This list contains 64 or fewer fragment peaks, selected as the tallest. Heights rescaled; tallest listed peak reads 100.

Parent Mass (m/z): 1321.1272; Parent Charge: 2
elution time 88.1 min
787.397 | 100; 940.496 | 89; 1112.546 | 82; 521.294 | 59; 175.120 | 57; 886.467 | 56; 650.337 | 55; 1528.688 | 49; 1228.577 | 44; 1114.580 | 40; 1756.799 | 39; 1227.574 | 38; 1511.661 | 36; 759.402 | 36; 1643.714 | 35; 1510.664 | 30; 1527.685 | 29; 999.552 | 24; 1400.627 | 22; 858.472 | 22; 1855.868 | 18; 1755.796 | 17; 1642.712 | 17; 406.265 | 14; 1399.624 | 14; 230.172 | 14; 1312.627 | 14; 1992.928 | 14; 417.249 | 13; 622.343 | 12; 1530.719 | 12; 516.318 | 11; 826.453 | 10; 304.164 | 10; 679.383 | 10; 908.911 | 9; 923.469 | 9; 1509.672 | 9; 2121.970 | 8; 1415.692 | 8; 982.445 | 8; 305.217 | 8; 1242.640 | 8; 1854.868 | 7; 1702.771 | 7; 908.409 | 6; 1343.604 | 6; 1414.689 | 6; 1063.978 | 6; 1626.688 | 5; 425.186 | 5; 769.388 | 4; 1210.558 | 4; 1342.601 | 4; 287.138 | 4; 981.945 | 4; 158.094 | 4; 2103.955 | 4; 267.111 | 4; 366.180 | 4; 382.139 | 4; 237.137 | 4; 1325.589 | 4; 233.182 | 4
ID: [TMTpro]-TDEHVIDQGDDGDNFYVIER (prob. 99%)
Monoisotopic mass: 2640.2264 Da
Precursor mass error: +5.1 ppm
Share of listed intensity explained: 87%
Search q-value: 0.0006
Protein match: cAMP-dependent protein kinase type II-alpha regulatory subunit (Prkar2a, P12367)
Species: Mus musculus
Interpreted peaks: 158.09 y1-NH3; 175.12 y1; 237.14 internal HV; 267.11 internal EH; 287.14 y2-NH3; 304.16 y2; 305.22 tag ion; 366.18 internal EHV; 382.14 internal DEH; 406.27 b1; 417.25 y3; 425.19 internal NFY; 516.32 y4; 521.29 b2; 622.34 a3; 650.34 b3; 679.38 y5; 759.40 a4; 769.39 b4-H2O; 787.40 b4; 826.45 y6; 858.47 a5; 886.47 b5; 908.41 b14++; 908.91 b14++ M+1; 923.47 y7-NH3; 940.50 y7; 981.95 b15++; 982.45 b15++ M+1; 999.55 b6; 1112.55 y9; 1114.58 b7; 1210.56 y10-NH3; 1227.57 y10; 1228.58 y10 M+1; 1242.64 b8; 1312.63 prec-NH3++; 1342.60 y11; 1343.60 y11 M+1; 1399.62 y12; 1400.63 y12 M+1; 1414.69 b10; 1415.69 b10 M+1; 1509.67 y13-H2O; 1510.66 y13-NH3; 1511.66 y13-NH3 M+1; 1527.69 y13; 1528.69 y13 M+1; 1642.71 y14; 1755.80 y15; 1854.87 y16; 2103.96 y18-NH3

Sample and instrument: The biological source of the sample is Mus musculus. The sample: run type: fraction series; material: neocortex; fraction: basic pH fraction 20. Cleaved with trypsin. These are HCD spectra acquired on Orbitrap Exploris 480.